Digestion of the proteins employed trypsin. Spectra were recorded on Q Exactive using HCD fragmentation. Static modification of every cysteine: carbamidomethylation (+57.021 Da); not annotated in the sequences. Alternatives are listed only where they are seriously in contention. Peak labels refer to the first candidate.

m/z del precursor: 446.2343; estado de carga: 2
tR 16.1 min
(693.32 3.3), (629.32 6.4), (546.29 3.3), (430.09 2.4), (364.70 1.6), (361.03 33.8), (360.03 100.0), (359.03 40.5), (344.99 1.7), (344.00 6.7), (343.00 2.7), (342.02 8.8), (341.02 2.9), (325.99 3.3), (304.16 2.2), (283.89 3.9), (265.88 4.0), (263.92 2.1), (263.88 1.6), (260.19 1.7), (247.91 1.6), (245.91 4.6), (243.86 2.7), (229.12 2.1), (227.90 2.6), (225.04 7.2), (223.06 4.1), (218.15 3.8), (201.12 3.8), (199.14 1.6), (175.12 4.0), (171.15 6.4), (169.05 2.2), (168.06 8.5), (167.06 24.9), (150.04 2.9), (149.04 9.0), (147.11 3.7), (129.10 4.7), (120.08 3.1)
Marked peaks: 175.12 = y1, 304.16 = y2, 546.29 = y4, 693.32 = y5, 199.14 = b2, 629.32 = y5-64, 171.15 = a2
Candidate: VVM(ox)LEER, probability 0.60 / another sequence or form, probability 0.40